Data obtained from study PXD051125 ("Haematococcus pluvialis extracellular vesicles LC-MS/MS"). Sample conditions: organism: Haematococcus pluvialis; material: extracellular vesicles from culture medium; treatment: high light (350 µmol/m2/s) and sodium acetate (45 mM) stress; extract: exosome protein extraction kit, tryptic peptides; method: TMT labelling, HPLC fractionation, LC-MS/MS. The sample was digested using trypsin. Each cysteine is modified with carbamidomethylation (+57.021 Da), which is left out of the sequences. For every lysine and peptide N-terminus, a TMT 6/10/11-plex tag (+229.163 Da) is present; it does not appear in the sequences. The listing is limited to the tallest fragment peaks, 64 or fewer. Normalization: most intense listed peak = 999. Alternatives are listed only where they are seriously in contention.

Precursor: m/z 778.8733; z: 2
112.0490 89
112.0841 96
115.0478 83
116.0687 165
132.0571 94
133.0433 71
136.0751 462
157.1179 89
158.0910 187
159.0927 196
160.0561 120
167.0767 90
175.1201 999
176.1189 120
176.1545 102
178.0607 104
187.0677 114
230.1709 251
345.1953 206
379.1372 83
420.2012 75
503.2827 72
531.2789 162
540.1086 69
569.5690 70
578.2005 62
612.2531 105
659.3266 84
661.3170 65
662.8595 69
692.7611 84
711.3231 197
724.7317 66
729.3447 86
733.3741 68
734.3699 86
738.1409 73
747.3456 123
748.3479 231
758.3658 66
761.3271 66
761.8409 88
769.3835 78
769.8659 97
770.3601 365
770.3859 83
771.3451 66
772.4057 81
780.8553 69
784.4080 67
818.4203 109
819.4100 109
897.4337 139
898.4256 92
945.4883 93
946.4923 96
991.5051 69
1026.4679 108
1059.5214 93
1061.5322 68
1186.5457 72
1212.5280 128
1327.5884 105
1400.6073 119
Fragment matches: 175.1201 (y1 +R) | 612.2531 (y4 +NYC) | 711.3231 (y5 +V) | 897.4337 (y7 +SV) | 1026.4679 (y8 +E) | 1212.5280 (y9 +W) | 345.1953 (b1 +D) | 531.2789 (b2 +W) | 747.3456 (b4 +ES) | 945.4883 (b6 +VV) | 1059.5214 (b7 +N) | 158.0910 (y1-NH3) | 729.3447 (b4-H2O) | 503.2827 (a2) | 769.8659 (parent-H2O++) | 770.3601 (parent-NH3++) | 133.0433 (imm. C(cam)) | 136.0751 (imm. Y) | 159.0927 (imm. W) | 230.1709 (tag ion) | 946.4923 (b6 isotope)
Possible peptides:
1. DWESVVNYCR (confidence 99%)
Modified residues: only the fixed ones
Monoisotopic mass: 1555.7292 Da
Cleavages seen: 8 of 9
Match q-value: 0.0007
Source protein: Importin N-terminal domain-containing protein (HaLaN_19738, A0A699ZJ15)
Neutral mass: 1555.732 Da
Order taken from the database: Y8-C9